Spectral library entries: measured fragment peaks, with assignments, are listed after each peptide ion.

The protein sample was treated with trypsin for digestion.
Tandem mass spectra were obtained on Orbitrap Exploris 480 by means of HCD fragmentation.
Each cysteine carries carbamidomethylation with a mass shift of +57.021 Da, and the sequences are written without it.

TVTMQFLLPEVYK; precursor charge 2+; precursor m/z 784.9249
mz=120.081 | height=0.04 | ion=immonium F; mz=128.107 | height=0.02; mz=129.102 | height=0.06 | ion=y1-H2O; mz=130.086 | height=0.03 | ion=y1-NH3; mz=136.075 | height=0.05 | ion=immonium Y; mz=147.113 | height=0.07 | ion=y1; mz=157.097 | height=0.12; mz=173.128 | height=0.67 | ion=a2
mz=201.123 | height=0.41 | ion=b2; mz=205.100 | height=0.16 | ion=int(TM-CO); mz=227.102 | height=0.10 | ion=int(PE); mz=233.095 | height=0.12 | ion=int(TM); mz=248.139 | height=0.03 | ion=int(QF-CO); mz=250.121 | height=0.05; mz=258.145 | height=0.03; mz=260.106 | height=0.09 | ion=int(MQ)
mz=261.160 | height=0.03 | ion=int(FL); mz=276.134 | height=0.04 | ion=int(QF); mz=284.160 | height=0.21 | ion=b3-H2O; mz=302.171 | height=0.28 | ion=b3; mz=310.176 | height=0.16 | ion=y2; mz=326.170 | height=0.15 | ion=int(PEV); mz=339.202 | height=0.03; mz=340.186 | height=0.03 | ion=int(LPE)
mz=361.153 | height=0.12 | ion=int(TMQ); mz=372.192 | height=0.03; mz=387.205 | height=0.02; mz=389.217 | height=0.06 | ion=int(QFL); mz=407.173 | height=0.04 | ion=int(MQF); mz=409.244 | height=0.10 | ion=y3; mz=411.259 | height=0.02; mz=415.200 | height=0.07 | ion=b4-H2O
mz=433.210 | height=0.02 | ion=b4; mz=439.254 | height=0.04 | ion=int(LPEV); mz=444.189 | height=0.02; mz=450.237 | height=0.02; mz=461.241 | height=0.03; mz=485.275 | height=0.02; mz=489.233 | height=0.05 | ion=int(PEVY); mz=508.221 | height=0.04 | ion=int(TMQF)
mz=520.260 | height=0.03 | ion=int(MQFL); mz=538.288 | height=0.02 | ion=y4; mz=543.259 | height=0.03 | ion=b5-H2O; mz=552.339 | height=0.03; mz=559.815 | height=0.08 | ion=y9-H2O++; mz=561.270 | height=0.03 | ion=b5; mz=586.322 | height=0.02; mz=603.295 | height=0.02
mz=617.328 | height=0.03 | ion=y5-H2O; mz=621.305 | height=0.04; mz=635.339 | height=1.00 | ion=y5; mz=690.327 | height=0.04 | ion=b6-H2O; mz=699.406 | height=0.02; mz=708.339 | height=0.02 | ion=b6; mz=734.388 | height=0.03; mz=748.423 | height=0.33 | ion=y6
mz=803.411 | height=0.02 | ion=b7-H2O; mz=861.506 | height=0.29 | ion=y7; mz=1008.575 | height=0.44 | ion=y8; mz=1118.626 | height=0.03 | ion=y9-H2O; mz=1119.608 | height=0.15 | ion=y9-NH3; mz=1136.633 | height=0.20 | ion=y9; mz=1267.671 | height=0.10 | ion=y10; mz=1368.721 | height=0.17 | ion=y11
Confidence in the match: 0.99

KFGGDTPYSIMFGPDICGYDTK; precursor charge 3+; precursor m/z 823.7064
mz=110.071 | height=0.13; mz=120.081 | height=1.00 | ion=immonium F; mz=129.102 | height=0.42 | ion=y1-H2O; mz=130.086 | height=0.10 | ion=y1-NH3; mz=133.042 | height=0.19 | ion=immonium C(cam); mz=136.076 | height=0.52 | ion=immonium Y; mz=143.118 | height=0.11; mz=147.112 | height=0.28 | ion=y1
mz=155.081 | height=0.06 | ion=int(GP); mz=159.092 | height=0.09; mz=165.102 | height=0.23; mz=169.133 | height=0.06; mz=175.119 | height=0.11; mz=200.139 | height=0.08; mz=201.123 | height=0.10 | ion=int(SI); mz=203.102 | height=0.10
mz=207.112 | height=0.07; mz=211.144 | height=0.08; mz=213.087 | height=0.08 | ion=int(PD); mz=215.139 | height=0.06; mz=226.118 | height=0.13; mz=248.161 | height=0.09 | ion=y2; mz=259.109 | height=0.07; mz=260.197 | height=0.13
mz=276.134 | height=0.29; mz=297.254 | height=0.17; mz=327.166 | height=0.06; mz=340.186 | height=0.09; mz=487.230 | height=0.07 | ion=b5-H2O; mz=524.756 | height=0.06 | ion=b10-H2O++; mz=534.736 | height=0.17 | ion=y9++; mz=568.308 | height=0.06
mz=583.273 | height=0.08 | ion=y5; mz=583.419 | height=0.12; mz=606.289 | height=0.08 | ion=b6; mz=641.374 | height=0.10; mz=646.981 | height=0.06; mz=702.329 | height=0.07; mz=713.249 | height=0.06; mz=727.434 | height=0.23
mz=733.866 | height=0.11; mz=743.302 | height=0.15 | ion=y6; mz=757.481 | height=0.14; mz=806.367 | height=0.07; mz=856.382 | height=0.13 | ion=y7; mz=858.476 | height=0.11; mz=876.417 | height=0.09; mz=904.548 | height=0.07
mz=935.420 | height=0.08 | ion=b9-H2O; mz=953.436 | height=0.13 | ion=b9; mz=961.569 | height=0.09; mz=962.577 | height=0.09; mz=988.515 | height=0.08; mz=1047.540 | height=0.06; mz=1048.537 | height=0.07; mz=1066.521 | height=0.15 | ion=b10
mz=1068.466 | height=0.15 | ion=y9; mz=1125.480 | height=0.27 | ion=y10; mz=1150.580 | height=0.07; mz=1195.631 | height=0.15; mz=1197.560 | height=0.09 | ion=b11; mz=1207.603 | height=0.11; mz=1272.557 | height=0.11 | ion=y11; mz=1370.658 | height=0.20
Confidence in the match: 0.99

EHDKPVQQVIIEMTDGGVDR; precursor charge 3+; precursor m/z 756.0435
mz=110.071 | height=0.08 | ion=immonium H; mz=129.102 | height=0.05; mz=136.075 | height=0.05; mz=159.091 | height=0.05; mz=169.133 | height=0.09; mz=175.119 | height=0.25 | ion=y1; mz=199.180 | height=0.11 | ion=int(II-CO); mz=200.139 | height=0.05 | ion=int(VQ-CO)
mz=215.138 | height=0.05 | ion=int(IE-CO); mz=226.119 | height=0.05; mz=227.175 | height=0.06 | ion=int(II); mz=228.134 | height=0.06 | ion=int(VQ); mz=243.134 | height=0.09 | ion=int(IE); mz=249.098 | height=0.14 | ion=b2-H2O; mz=267.109 | height=0.17 | ion=b2; mz=325.186 | height=0.06 | ion=int(PVQ)
mz=341.218 | height=0.07 | ion=int(QVI); mz=364.125 | height=0.08 | ion=b3-H2O; mz=382.134 | height=0.07 | ion=b3; mz=417.215 | height=0.07; mz=417.712 | height=0.05 | ion=b7++; mz=426.222 | height=0.08; mz=453.244 | height=0.07 | ion=int(PVQQ); mz=464.220 | height=0.07
mz=472.732 | height=0.22 | ion=b8-H2O++; mz=473.227 | height=0.21 | ion=b8-NH3++; mz=475.755 | height=0.05; mz=481.737 | height=0.26 | ion=b8++; mz=499.755 | height=0.06; mz=503.256 | height=0.61 | ion=y5; mz=508.267 | height=0.08; mz=508.763 | height=0.12
mz=510.228 | height=0.05 | ion=b4; mz=513.753 | height=0.05; mz=517.273 | height=0.28; mz=522.266 | height=0.26 | ion=b9-H2O++; mz=522.761 | height=0.20 | ion=b9-NH3++; mz=531.271 | height=0.53 | ion=b9++; mz=538.279 | height=0.09; mz=573.815 | height=0.07
mz=578.810 | height=0.08 | ion=b10-H2O++; mz=579.304 | height=0.06 | ion=b10-NH3++; mz=587.813 | height=0.22 | ion=b10++; mz=618.283 | height=0.28 | ion=y6; mz=644.355 | height=0.06 | ion=b11++; mz=706.352 | height=0.07 | ion=b6; mz=708.880 | height=0.05 | ion=b12++; mz=719.331 | height=0.51 | ion=y7
mz=816.398 | height=0.06 | ion=b7-H2O; mz=817.389 | height=0.06 | ion=b7-NH3; mz=834.416 | height=0.07 | ion=b7; mz=850.370 | height=0.62 | ion=y8; mz=944.457 | height=0.07 | ion=b8-H2O; mz=961.397 | height=0.12 | ion=y9-H2O; mz=962.486 | height=0.08; mz=979.412 | height=0.85 | ion=y9
mz=1001.009 | height=0.05; mz=1043.525 | height=0.07 | ion=b9-H2O; mz=1061.536 | height=0.18 | ion=b9; mz=1092.497 | height=1.00 | ion=y10; mz=1156.614 | height=0.05 | ion=b10-H2O; mz=1174.619 | height=0.11 | ion=b10; mz=1205.580 | height=0.55 | ion=y11; mz=1304.648 | height=0.11 | ion=y12
Confidence in the match: 0.99

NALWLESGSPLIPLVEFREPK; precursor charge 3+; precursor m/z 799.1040
mz=110.071 | height=0.06; mz=120.081 | height=0.37 | ion=immonium F; mz=129.102 | height=0.05 | ion=y1-H2O; mz=136.075 | height=0.16; mz=158.092 | height=0.14 | ion=a2; mz=159.091 | height=0.17 | ion=immonium W; mz=175.071 | height=0.05; mz=183.149 | height=0.08 | ion=int(PL-CO)
mz=186.087 | height=0.21 | ion=b2; mz=193.082 | height=0.09; mz=201.123 | height=0.08; mz=207.113 | height=0.07; mz=211.144 | height=0.12 | ion=int(PL); mz=215.139 | height=0.04; mz=235.108 | height=0.06; mz=240.135 | height=0.06
mz=244.165 | height=0.05 | ion=y2; mz=271.176 | height=0.04 | ion=a3; mz=272.175 | height=0.06; mz=282.145 | height=0.07 | ion=b3-NH3; mz=283.142 | height=0.04; mz=285.123 | height=0.08; mz=286.122 | height=0.05; mz=287.139 | height=0.52
mz=299.171 | height=0.40 | ion=b3; mz=303.133 | height=1.00; mz=303.156 | height=0.05; mz=315.134 | height=0.07; mz=324.228 | height=0.07 | ion=int(PLI); mz=355.197 | height=0.07 | ion=y3-H2O; mz=357.177 | height=0.04; mz=374.150 | height=0.05
mz=427.181 | height=0.06; mz=485.251 | height=0.06 | ion=b4; mz=557.815 | height=0.11 | ion=y9++; mz=571.272 | height=0.05; mz=631.277 | height=0.06; mz=637.273 | height=0.07; mz=673.303 | height=0.06; mz=676.377 | height=0.06 | ion=y5
mz=684.357 | height=0.04; mz=719.427 | height=0.08 | ion=y12++; mz=740.360 | height=0.05; mz=781.337 | height=0.08; mz=805.414 | height=0.06 | ion=y6; mz=834.968 | height=0.05 | ion=y15++; mz=855.385 | height=0.14; mz=899.491 | height=0.11 | ion=y16++
mz=956.033 | height=0.11 | ion=y17++; mz=977.450 | height=0.08; mz=1049.581 | height=0.07; mz=1060.472 | height=0.05; mz=1105.485 | height=0.06; mz=1106.490 | height=0.11; mz=1114.623 | height=0.82 | ion=y9; mz=1142.547 | height=0.06
mz=1190.505 | height=0.05; mz=1227.710 | height=0.06 | ion=y10; mz=1234.548 | height=0.13; mz=1273.526 | height=0.07; mz=1291.548 | height=0.11; mz=1405.622 | height=0.05; mz=1437.845 | height=0.12 | ion=y12; mz=2444.905 | height=0.06
Confidence in the match: 0.99

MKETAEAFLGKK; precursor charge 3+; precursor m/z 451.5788
mz=110.071 | height=0.23; mz=120.081 | height=0.50 | ion=immonium F; mz=127.050 | height=0.07; mz=129.065 | height=0.12; mz=129.102 | height=1.00 | ion=y1-H2O; mz=130.086 | height=0.13 | ion=y1-NH3; mz=133.031 | height=0.55; mz=136.075 | height=0.23
mz=147.112 | height=0.19 | ion=y1; mz=158.092 | height=0.06; mz=173.055 | height=0.19; mz=173.092 | height=0.06; mz=173.128 | height=0.10; mz=175.119 | height=0.40; mz=176.020 | height=0.08; mz=178.053 | height=0.06
mz=185.128 | height=0.06; mz=186.123 | height=0.16; mz=187.144 | height=0.07; mz=201.123 | height=0.08; mz=206.030 | height=0.53; mz=210.025 | height=0.14; mz=212.103 | height=0.07; mz=213.087 | height=0.06
mz=215.139 | height=0.07; mz=217.082 | height=0.07; mz=218.150 | height=0.08; mz=224.041 | height=0.22; mz=228.035 | height=0.14; mz=239.114 | height=0.09; mz=240.036 | height=0.18; mz=240.098 | height=0.13
mz=240.133 | height=0.11; mz=288.203 | height=0.09; mz=308.161 | height=0.06; mz=332.229 | height=0.17 | ion=y3; mz=387.734 | height=0.09; mz=402.245 | height=0.15; mz=413.241 | height=0.07; mz=425.261 | height=0.06
mz=433.731 | height=0.13; mz=442.243 | height=0.64; mz=445.312 | height=0.24 | ion=y4; mz=477.261 | height=0.06; mz=531.288 | height=0.15; mz=532.290 | height=0.19; mz=533.283 | height=0.06; mz=541.782 | height=0.13
mz=542.283 | height=0.22; mz=555.790 | height=0.08; mz=592.378 | height=0.12 | ion=y5; mz=613.302 | height=0.17; mz=615.383 | height=0.07; mz=644.375 | height=0.16; mz=645.375 | height=0.34; mz=663.418 | height=0.12 | ion=y6
mz=672.403 | height=0.12; mz=677.408 | height=0.07; mz=729.423 | height=0.10; mz=761.349 | height=0.07 | ion=b7; mz=774.460 | height=0.19; mz=792.464 | height=0.06 | ion=y7; mz=940.447 | height=0.06; mz=1041.492 | height=0.09
Confidence in the match: 0.99